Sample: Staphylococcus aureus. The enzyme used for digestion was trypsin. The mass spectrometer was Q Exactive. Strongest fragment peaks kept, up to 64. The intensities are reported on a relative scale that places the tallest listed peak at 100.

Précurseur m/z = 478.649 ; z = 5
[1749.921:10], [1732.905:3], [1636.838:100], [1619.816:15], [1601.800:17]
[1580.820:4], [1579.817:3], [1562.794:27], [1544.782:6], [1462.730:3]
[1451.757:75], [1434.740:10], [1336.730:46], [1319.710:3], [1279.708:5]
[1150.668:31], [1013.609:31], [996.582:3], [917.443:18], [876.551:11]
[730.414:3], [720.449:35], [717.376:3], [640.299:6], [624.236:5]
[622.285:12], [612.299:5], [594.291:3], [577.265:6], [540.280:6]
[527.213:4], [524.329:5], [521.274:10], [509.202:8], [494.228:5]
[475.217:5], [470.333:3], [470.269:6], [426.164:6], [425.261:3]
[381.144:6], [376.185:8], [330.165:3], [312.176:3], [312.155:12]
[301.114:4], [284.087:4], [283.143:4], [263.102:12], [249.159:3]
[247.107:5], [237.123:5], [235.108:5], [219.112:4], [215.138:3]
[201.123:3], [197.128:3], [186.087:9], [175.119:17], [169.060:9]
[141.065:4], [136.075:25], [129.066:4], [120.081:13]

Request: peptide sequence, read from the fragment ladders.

A precursor at m/z 478.649 with charge 5+ means a neutral mass of 2388.209 Da.

Beginning at water plus a proton (19.018), read the y ions from the C-terminus:
y1 175.119: +156.101 = R
y2 312.176: +137.057 = H
y3 425.261: +113.085 = L/I
y4 524.329: +99.068 = V
y6 720.449: +196.120 = a mass that would fit P + V
y7 876.551: +156.102 = R
y8 1013.609: +137.058 = H
y9 1150.668: +137.059 = H
y10 1279.708: +129.040 = E
y11 1336.730: +57.022 = G
y12 1451.757: +115.027 = D
y13 1579.817: +128.060 = Q
y14 1636.838: +57.021 = G
y15 1749.921: +113.083 = L/I
Taking the last y ion from MH+ leaves 639.29 = residues not identified by this step

b fragments, read from the N-terminus, starting with one proton (1.007):
b2 263.102: +262.095 = a mass that would fit D + F, or M + M
b3 376.185: +113.083 = L/I
b5 640.299: +264.114 = a mass that would fit T + Y

Together the steps give [gap 262.095]L[gap 264.114]LGQDGEHHR[gap 196.120]VLHR, with each open stretch written as its mass. Read L as L or I.

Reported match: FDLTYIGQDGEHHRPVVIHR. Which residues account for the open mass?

FD accounts for the 262.095 gap (calc. 262.095).
TY accounts for the 264.114 gap (calc. 264.111).
PV accounts for the 196.120 gap (calc. 196.121).
The peptide's calculated mass is 2388.209 Da.

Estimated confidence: 99%
Explained peaks: {"y14+": 1636.838, "y12+": 1451.757, "y11+": 1336.730, "y6+": 720.449, "y9+": 1150.668, "y8+": 1013.609, "y13-NH3+": 1562.794, "imm(Y)": 136.075, "y1+": 175.119, "y14-NH3+": 1619.816, "imm(F)": 120.081, "b2+": 263.102, "int DLT-H2O": 312.155, "b5-H2O+": 622.285, "y7+": 876.551, "y15+": 1749.921, "y12-NH3+": 1434.740, "int GQ": 186.087, "b3+": 376.185, "b5+": 640.299, "y10+": 1279.708, "y4+": 524.329, "a5+": 612.299, "a2+": 235.108, "y13+ iso1": 1580.820, "int GQD": 301.114, "int PV": 197.128, "y3+": 425.261, "int DLT": 330.165, "y11-NH3+": 1319.710, "y12-H2O++": 717.376, "y2+": 312.176, "y15-NH3+": 1732.905, "y13+": 1579.817, "int LT": 215.138, "y8-NH3+": 996.582}